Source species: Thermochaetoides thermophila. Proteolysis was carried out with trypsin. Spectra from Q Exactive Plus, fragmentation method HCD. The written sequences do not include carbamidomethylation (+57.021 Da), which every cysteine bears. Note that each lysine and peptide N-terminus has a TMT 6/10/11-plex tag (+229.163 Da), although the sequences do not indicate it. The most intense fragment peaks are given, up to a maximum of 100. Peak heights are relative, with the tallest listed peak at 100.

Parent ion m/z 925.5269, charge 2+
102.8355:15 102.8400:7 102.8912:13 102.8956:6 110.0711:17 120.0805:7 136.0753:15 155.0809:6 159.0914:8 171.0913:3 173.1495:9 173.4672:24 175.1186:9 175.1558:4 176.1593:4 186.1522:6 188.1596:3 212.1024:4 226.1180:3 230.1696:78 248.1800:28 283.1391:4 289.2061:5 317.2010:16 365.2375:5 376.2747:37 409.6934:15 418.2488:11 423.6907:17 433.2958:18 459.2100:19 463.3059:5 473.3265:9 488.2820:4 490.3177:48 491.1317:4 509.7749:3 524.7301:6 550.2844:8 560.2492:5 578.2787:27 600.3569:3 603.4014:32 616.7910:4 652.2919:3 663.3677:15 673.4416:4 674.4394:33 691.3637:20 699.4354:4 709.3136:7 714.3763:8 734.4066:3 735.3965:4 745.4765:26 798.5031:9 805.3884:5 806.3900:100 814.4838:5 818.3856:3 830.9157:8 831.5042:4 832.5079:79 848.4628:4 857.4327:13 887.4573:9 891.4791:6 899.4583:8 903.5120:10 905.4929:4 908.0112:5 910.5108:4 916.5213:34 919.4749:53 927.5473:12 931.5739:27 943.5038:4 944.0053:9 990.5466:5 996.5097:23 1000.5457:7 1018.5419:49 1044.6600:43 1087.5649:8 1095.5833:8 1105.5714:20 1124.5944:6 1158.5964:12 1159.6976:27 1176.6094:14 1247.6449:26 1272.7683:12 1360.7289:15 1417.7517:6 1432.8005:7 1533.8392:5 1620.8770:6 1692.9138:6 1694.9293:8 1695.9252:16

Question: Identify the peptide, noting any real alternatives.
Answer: STCIDLVSAALGGK [secure, 99%]

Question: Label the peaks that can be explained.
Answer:
b5 806.3900
y7 832.5079
intact tag 230.1696
b6 919.4749
b7 1018.5419
y3 490.3177
y9 1044.6600
y1 376.2747
precursor-H2O++ 916.5213
y5 674.4394
y4 603.4014
b3 578.2787
y8 931.5739
b10 1247.6449
y6 745.4765
b8 1105.5714
b4 691.3637
y2 433.2958
b1 317.2010
a4 663.3677
b11 1360.7289
b9 1176.6094
b9-H2O 1158.5964
y11 1272.7683
b2 418.2488
b8-H2O 1087.5649
a3 550.2844
y12 1432.8005
b12 1417.7517
a6 891.4791
a1 289.2061
y13 1533.8392
a7 990.5466